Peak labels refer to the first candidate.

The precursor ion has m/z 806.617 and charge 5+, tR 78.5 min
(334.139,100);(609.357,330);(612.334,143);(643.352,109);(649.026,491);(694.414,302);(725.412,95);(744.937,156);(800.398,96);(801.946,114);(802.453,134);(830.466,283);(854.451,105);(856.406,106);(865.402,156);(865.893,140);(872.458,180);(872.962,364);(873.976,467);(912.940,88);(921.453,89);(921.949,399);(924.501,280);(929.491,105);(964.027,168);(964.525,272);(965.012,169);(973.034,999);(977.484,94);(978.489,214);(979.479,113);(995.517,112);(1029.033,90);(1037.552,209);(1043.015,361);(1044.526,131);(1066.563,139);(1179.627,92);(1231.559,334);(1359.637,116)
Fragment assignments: y(12)²⁺ at 609.357, y(14)²⁺ at 694.414, y(15)²⁺ at 744.937, y(16)²⁺ at 801.946, y(17)²⁺ at 830.466, y(18)²⁺ at 873.976, y(19)²⁺ at 924.501, y(20)²⁺ at 973.034, y(20)³⁺ at 649.026, y(21)²⁺ at 1037.552, b(11) at 1231.559, b(12) at 1359.637, b(16)²⁺ at 865.402, b(17)²⁺ at 921.949, b(18)²⁺ at 978.489, b(19)²⁺ at 1043.015, y(20)-H2O²⁺ at 964.027, y(20)-NH3²⁺ at 964.525, y(21)-NH3²⁺ at 1029.033, b(16)-H2O²⁺ at 856.406, b(17)-H2O²⁺ at 912.940, y(16)²⁺+i at 802.453
Candidate peptides: {"MIEDAERDGTLKPGDTIIEPTSGNTGIGLALAAAVRGYR": "probable"}
Modifications: none
Chemical formula: C172H286N50O59S
Calculated mass: 4028.0637 Da
Matched intensity: 72%
Bonds covered: 13 of 38
Organism: Homo sapiens
Stretches of unproven order: M1-L11, P13-T16, G26-I27, G28-R39

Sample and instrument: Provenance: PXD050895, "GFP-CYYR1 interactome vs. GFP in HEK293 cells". This one is from Homo sapiens. Experimental condition: strain: HEK293; material: cell lysate; extract: GFP-Trap affinity pull-down. The enzyme used for digestion was trypsin. Instrument used: Q Exactive HF-X. Fragmentation used: HCD.